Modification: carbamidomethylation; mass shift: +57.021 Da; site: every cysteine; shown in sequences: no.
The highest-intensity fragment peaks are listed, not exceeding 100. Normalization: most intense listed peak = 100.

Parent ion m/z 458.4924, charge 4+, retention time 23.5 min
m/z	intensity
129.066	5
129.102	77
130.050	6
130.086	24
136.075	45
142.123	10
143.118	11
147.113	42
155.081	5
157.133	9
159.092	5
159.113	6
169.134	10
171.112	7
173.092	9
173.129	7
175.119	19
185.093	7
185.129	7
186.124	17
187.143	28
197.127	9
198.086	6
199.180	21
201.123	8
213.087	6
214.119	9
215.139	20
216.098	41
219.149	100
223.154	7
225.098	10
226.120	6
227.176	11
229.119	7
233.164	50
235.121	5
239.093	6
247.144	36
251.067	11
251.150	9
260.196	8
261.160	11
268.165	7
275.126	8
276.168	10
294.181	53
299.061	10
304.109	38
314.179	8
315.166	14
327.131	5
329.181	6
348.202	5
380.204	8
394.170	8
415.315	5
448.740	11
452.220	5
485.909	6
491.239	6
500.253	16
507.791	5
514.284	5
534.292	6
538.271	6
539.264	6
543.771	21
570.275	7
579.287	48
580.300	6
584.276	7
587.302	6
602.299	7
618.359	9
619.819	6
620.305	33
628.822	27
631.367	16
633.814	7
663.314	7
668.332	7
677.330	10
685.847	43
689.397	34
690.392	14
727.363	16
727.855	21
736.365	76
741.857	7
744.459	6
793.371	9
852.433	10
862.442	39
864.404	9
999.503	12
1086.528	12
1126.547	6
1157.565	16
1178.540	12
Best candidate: VFITNVASHGGKPNDFK
Confidence in the match: secure
Chemical formula: C83H127N23O24 | Explained intensity: 64% | Bond coverage: 11 of 16 | Stretches of unproven order: V1-F2, G10-K12, P13-D15
Ions assigned: a2+ (219.149), y1-H2O+ (129.102), y14++ (736.365), y2+ (294.181), internal FI-CO (233.164), y11++ (579.287), y13++ (685.847), y1+ (147.113), internal TN (216.098), y8+ (862.442), b2+ (247.144), y5+ (620.305), internal IT-CO (187.143), y12++ (628.822), y1-NH3+ (130.086), y10++ (543.771), y14-NH3++ (727.855), internal IT (215.139), internal GK (186.124), y9++ (500.253), y14-H2O++ (727.363), y11+ (1157.565), internal TNV (315.166), y10+ (1086.528), y9+ (999.503), internal VA-CO (143.118), internal FI (261.160), internal SH (225.098), y13-NH3++ (677.330), y2-H2O+ (276.168), internal NV (214.119), internal IT-H2O (197.127), internal HGGK (380.204), y5-H2O+ (602.299), y11-H2O++ (570.275), internal VA (171.112), y12-H2O++ (619.819), internal TN-H2O (198.086), internal ITN (329.181), internal PND (327.131)

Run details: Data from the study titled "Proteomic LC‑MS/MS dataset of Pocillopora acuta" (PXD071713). Material from Pocillopora acuta was analysed. The sample: material: whole larvae (pool of 10); time: stage 4 settler. Protein cleavage by trypsin. The measurements used Q Exactive HF as the mass spectrometer and HCD for fragmentation.